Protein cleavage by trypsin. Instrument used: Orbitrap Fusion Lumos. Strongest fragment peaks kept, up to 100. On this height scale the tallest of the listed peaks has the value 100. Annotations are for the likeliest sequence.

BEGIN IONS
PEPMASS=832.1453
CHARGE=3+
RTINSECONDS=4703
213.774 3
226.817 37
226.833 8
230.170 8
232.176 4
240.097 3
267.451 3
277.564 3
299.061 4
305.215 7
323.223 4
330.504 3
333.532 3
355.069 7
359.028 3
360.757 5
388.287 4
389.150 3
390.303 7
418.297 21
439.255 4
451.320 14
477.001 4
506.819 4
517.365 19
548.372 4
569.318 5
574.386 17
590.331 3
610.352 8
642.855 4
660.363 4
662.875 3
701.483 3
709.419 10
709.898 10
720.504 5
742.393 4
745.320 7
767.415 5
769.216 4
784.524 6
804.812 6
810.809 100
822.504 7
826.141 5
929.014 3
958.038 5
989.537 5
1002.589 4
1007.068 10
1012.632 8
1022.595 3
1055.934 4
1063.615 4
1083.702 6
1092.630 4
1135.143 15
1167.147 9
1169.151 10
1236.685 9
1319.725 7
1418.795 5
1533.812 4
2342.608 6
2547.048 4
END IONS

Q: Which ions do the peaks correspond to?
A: {"305.215": "intact tag", "360.757": "y_3++", "390.303": "a_1+", "418.297": "b_1+", "439.255": "PLID internal", "517.365": "b_2+", "574.386": "b_3+", "590.331": "y_8++", "720.504": "y_3+", "784.524": "b_5+", "810.809": "p-CH4SO+++", "826.141": "p-H2O+++", "989.537": "y_16++", "1012.632": "b_7+", "1092.630": "y_7+", "1236.685": "y_9+", "1319.725": "y_10-CH4SO+", "1418.795": "y_11-CH4SO+", "1533.812": "y_12-CH4SO+"}

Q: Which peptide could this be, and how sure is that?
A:
1. (+304.21)-LVGPLIDVM(+15.99)GSAGEDLK(+304.21)R [very high, 99%]

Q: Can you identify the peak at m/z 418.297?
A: The signal at m/z 418.297 is annotated b_1+: the first residue (L), charge 1+.

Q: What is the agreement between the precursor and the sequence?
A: From the calculated m/z, 832.1447, an error of +0.8 ppm follows.

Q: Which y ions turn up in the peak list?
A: y3, y7, y8, y9 and y16.

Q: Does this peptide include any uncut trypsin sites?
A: 1: after K17.